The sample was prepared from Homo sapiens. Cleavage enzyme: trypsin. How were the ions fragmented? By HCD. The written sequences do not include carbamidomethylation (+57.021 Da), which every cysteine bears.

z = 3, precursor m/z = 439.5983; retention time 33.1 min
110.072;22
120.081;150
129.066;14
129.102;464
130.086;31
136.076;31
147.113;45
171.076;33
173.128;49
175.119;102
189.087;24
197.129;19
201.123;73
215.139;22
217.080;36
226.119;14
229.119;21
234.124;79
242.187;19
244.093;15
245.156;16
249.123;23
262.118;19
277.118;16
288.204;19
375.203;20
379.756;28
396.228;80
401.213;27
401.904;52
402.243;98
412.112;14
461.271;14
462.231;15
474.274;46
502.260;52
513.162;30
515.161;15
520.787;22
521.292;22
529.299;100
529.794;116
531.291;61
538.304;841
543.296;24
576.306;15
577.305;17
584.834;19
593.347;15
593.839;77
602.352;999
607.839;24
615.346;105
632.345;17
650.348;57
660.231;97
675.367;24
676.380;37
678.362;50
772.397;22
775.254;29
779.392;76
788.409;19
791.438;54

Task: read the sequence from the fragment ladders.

The neutral mass is 1315.773 Da for the 3+ precursor at m/z 439.5983.

y ladder as read from the C-terminus, with water plus a proton (19.018) as the base:
y1 175.119: +156.101 = R
y2 288.204: +113.085 = L/I
y3 402.243: +114.039 = N
y4 531.291: +129.048 = E
y5 678.362: +147.071 = F
y6 791.438: +113.076 = L/I
From the final y ion to the whole peptide (MH+): 525.34 = an open gap

Combined: <525.34>LFENLR. These steps give only the mass of each gap. Leu and Ile weigh the same, so both are written L.

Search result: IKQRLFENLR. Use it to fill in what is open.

IKQR weighs 525.339, for the gap of 525.34.
Calculated mass 1315.772 Da; observed 1315.773 Da.

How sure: 0.99
Annotation: imm. F 120.08; y1 175.12; b2 242.19; int(EN) 244.09; int(FE-CO) 249.12; int(FE) 277.12; y2 288.20; y6(2+) 396.23; y9(3+) 401.90; y3 402.24; y7(2+) 474.27; y8-H2O(2+) 529.30; y8-NH3(2+) 529.79; y4 531.29; y8(2+) 538.30; y9-H2O(2+) 593.35; y9-NH3(2+) 593.84; y9(2+) 602.35; y5 678.36; y6 791.44